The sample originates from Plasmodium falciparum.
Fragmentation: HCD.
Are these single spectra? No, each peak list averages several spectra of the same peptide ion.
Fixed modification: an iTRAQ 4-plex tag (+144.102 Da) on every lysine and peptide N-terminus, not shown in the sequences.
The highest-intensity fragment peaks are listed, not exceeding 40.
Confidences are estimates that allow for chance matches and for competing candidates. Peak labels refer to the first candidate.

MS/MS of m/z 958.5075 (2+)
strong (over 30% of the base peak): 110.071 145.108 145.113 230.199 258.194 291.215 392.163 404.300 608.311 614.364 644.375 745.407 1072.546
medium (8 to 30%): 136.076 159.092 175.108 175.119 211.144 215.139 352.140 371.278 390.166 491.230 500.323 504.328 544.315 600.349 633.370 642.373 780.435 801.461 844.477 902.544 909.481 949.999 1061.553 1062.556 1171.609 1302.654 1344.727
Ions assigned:
y1+: 291.215
y2+: 404.300
y4+: 633.370
y5+: 780.435
y6+: 909.481
y7+: 1072.546
y8+: 1171.609
y9+: 1302.654
b1+: 258.194
b2+: 371.278
b3+: 500.323
b4+: 614.364
b5+: 745.407
b6+: 844.477
a1+: 230.199
precursor-NH3++: 949.999
imm. Y: 136.076
whole tag: 145.108
Hits:
  IIENMVYEFNDLK [confident]
PTMs: only the fixed ones
Elemental formula: C82[13C]6H138N18[15N]2O25S
Calculated mass: 1915.0005 Da
Cleavages seen: 11 of 12